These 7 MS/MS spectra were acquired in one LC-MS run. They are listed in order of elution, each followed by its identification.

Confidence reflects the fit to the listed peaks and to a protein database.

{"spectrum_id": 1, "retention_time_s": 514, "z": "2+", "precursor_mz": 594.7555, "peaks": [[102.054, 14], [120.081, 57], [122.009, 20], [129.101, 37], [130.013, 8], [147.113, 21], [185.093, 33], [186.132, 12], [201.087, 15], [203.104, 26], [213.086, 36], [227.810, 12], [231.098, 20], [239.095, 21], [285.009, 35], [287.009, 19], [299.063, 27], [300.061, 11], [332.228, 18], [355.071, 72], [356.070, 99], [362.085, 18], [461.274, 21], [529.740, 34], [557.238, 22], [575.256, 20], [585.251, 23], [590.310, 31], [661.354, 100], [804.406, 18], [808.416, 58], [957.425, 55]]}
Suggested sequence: ETC[Methylthio]FAEEGKK selected as M+1
Certainty: good, 90%
Alternative assignments: none in contention
Fragment ions: 147.113: y1, 332.228: y3, 461.274: y4, 590.310: y5, 661.354: y6, 808.416: y7, 957.425: y8, 529.740: y9^2+, 231.098: b2, 129.101: y1-H2O, 213.086: b2-H2O, 362.085: b3-H2O, 102.054: a1, 203.104: a2, 585.251: parent-H2O^2+, 201.087: AE internal, 120.081: F immonium

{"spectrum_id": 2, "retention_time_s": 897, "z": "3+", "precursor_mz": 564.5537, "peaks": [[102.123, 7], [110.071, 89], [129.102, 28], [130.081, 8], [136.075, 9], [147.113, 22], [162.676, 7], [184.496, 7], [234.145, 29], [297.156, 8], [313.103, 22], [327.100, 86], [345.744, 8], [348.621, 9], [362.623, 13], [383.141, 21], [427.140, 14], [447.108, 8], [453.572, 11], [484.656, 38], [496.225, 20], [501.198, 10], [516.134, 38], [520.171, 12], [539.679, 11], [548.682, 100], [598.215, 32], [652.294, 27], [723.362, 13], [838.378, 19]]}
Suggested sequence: HNC[Methylthio]DHAEDAGVIC[Methylthio]SK selected as M+1
Certainty: firm, 99%
Alternative assignments: none in contention
Fragment ions: 147.113: y1, 234.145: y2, 383.141: y3, 496.225: y4, 838.378: y8, 516.134: b4, 327.100: b5^2+, 427.140: b7^2+, 484.656: b8^2+, 520.171: b9^2+, 548.682: b10^2+, 598.215: b11^2+, 129.102: y1-H2O, 539.679: b10-H2O^2+, 110.071: H immonium

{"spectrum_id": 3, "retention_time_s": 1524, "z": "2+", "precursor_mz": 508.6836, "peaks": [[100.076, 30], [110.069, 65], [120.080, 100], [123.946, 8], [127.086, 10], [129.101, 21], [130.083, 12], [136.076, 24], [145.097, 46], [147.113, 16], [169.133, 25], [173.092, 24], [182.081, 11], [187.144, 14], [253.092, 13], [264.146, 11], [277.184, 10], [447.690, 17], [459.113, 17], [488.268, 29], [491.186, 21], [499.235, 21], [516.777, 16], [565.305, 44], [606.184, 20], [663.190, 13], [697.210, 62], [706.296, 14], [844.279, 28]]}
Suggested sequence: ATFGC[Methylthio]HDGY
Certainty: firm, 98%
Alternative assignments: none in contention
Fragment ions: 182.081: y1, 491.186: y4, 697.210: y6, 844.279: y7, 173.092: b2, 145.097: a2, 253.092: HD internal, 459.113: GC[Methylthio]HD internal, 110.069: H immonium, 120.080: F immonium, 136.076: Y immonium

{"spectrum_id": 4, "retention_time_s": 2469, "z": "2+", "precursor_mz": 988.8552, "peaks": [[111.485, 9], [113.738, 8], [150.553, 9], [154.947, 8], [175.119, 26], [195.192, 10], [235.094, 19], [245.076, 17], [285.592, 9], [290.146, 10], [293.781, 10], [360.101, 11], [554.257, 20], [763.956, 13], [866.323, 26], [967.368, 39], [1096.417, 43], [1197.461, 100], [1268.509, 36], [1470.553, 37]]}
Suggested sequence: IC[Methylthio]DEDSATETC[Methylthio]YTYDR
Certainty: firm, 99%
Alternative assignments: none in contention
Fragment ions: 175.119: y1, 290.146: y2, 554.257: y4, 866.323: y6, 967.368: y7, 1096.417: y8, 1197.461: y9, 1268.509: y10, 1470.553: y12, 245.076: b2-H2O, 360.101: b3-H2O, 235.094: a2

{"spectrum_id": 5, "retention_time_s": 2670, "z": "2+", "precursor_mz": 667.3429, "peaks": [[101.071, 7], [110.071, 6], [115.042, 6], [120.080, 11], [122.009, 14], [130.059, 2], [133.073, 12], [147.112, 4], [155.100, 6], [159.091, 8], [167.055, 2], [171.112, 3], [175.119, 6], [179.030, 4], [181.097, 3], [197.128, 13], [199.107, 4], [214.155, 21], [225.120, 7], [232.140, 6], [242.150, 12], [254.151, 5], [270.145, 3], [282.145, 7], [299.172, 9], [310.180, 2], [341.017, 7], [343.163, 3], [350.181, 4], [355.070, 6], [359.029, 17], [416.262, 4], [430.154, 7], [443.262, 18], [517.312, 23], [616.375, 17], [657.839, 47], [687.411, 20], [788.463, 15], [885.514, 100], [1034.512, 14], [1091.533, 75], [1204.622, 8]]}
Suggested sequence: QLGC[Methylthio]PTAVTAIGR selected as M+1
Certainty: firm, 99%
Alternative assignments: none in contention
Fragment ions: 175.119: y1, 232.140: y2, 416.262: y4, 517.312: y5, 616.375: y6, 687.411: y7, 788.463: y8, 885.514: y9, 443.262: y9^2+, 1034.512: y10, 1091.533: y11, 1204.622: y12, 242.150: b2, 299.172: b3, 225.120: b2-NH3, 282.145: b3-NH3, 430.154: b4-H2O, 101.071: a1, 214.155: a2, 657.839: parent-H2O^2+, 171.112: LG internal, 181.097: PT-H2O internal, 199.107: PT internal, 270.145: PTA internal

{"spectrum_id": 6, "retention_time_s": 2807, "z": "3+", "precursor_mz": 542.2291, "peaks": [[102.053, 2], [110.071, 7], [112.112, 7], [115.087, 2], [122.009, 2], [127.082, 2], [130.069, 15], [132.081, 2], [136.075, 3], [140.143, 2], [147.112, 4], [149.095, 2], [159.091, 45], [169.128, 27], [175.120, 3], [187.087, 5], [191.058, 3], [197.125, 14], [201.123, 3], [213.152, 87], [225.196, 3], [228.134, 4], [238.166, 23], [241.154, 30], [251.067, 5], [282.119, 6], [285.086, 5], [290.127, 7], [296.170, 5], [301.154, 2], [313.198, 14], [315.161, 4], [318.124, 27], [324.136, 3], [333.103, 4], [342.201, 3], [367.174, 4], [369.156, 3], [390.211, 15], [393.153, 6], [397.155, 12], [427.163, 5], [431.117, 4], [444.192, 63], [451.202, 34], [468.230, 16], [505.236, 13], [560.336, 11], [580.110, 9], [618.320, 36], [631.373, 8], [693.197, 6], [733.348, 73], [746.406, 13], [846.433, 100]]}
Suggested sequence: SGHC[Methylthio]C[Methylthio]LWDASVQVK
Certainty: good, 90%
Alternative assignments: none in contention
Fragment ions: 147.112: y1, 560.336: y5, 631.373: y6, 746.406: y7, 282.119: b3, 431.117: b4, 580.110: b5, 693.197: b6, 110.071: H immonium, 159.091: W immonium

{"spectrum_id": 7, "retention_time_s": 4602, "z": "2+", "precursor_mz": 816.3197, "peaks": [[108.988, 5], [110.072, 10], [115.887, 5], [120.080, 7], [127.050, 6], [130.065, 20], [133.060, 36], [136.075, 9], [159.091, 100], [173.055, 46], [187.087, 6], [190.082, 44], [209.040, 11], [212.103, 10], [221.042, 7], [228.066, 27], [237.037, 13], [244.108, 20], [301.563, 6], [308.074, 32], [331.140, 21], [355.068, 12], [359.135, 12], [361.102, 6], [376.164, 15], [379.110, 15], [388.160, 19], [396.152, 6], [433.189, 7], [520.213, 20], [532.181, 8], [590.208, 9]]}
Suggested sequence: SC[Methylthio]AAAGTEC[Methylthio]LISGWGN
Certainty: firm, 99%
Alternative assignments: none in contention
Fragment ions: 133.060: y1, 190.082: y2, 376.164: y3, 433.189: y4, 520.213: y5, 237.037: b2, 308.074: b3, 379.110: b4, 173.055: y2-NH3, 359.135: y3-NH3, 361.102: b4-H2O, 590.208: b7-H2O, 209.040: a2, 221.042: C[Methylthio]A internal, 244.108: GW internal, 331.140: SGW internal, 388.160: SGWG internal, 159.091: W immonium

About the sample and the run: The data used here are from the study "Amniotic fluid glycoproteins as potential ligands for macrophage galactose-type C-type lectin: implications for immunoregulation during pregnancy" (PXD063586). The sample was sourced from Homo sapiens. The study tests whether human amniotic fluid glycoproteins bind the macrophage galactose-type C-type lectin (MGL, CLEC10A), a possible immunoregulatory route during pregnancy. Amniotic fluid proteins were isolated by MGL pull-down and by the GalNAc-binding lectins WFL and VVL, and identified by LC-MS/MS. MGL-isolated proteins were also separated by gel into fractions. Sample conditions: material: amniotic fluid. The digestion used trypsin. Mass spectrometer: Orbitrap Exploris 480.